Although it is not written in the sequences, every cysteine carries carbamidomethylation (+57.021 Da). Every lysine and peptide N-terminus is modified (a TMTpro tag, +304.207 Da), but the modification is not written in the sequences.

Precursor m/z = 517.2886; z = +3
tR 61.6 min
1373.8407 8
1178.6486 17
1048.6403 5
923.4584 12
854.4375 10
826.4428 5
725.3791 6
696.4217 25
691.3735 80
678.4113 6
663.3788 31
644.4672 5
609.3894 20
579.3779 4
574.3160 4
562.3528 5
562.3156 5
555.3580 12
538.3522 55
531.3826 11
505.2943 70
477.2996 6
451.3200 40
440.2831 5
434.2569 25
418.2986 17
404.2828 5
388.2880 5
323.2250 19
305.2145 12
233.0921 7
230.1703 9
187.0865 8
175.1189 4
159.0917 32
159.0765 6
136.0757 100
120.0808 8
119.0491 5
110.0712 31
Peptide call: EAWYSASK
ID confidence: 0.99
Modifications: only the fixed ones
Formula: C59[13C]14H110N12[15N]4O20
Theoretical neutral mass: 1548.8433 Da
Mass error: +0.4 ppm
Matched intensity: 72%
Bonds covered: 7 of 7
Neutral mass: 1548.844 Da
Peak identities: immonium Y (136.0757) | int SA (159.0765) | immonium W (159.0917) | tag ion (305.2145) | b1+ (434.2569) | y1+ (451.3200) | a2+ (477.2996) | b2+ (505.2943) | y2+ (538.3522) | y3+ (609.3894) | a3+ (663.3788) | y4-H2O+ (678.4113) | b3+ (691.3735) | y4+ (696.4217) | a4+ (826.4428) | b4+ (854.4375) | b5-H2O+ (923.4584)

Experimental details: The sample is from Rattus norvegicus. Sample details: material: hippocampus; time: young adult (8 weeks old at start); tmt mix: ethanol gavage and water gavage rats; fraction: 6. The proteins had been digested by trypsin. Instrument | Q Exactive HF.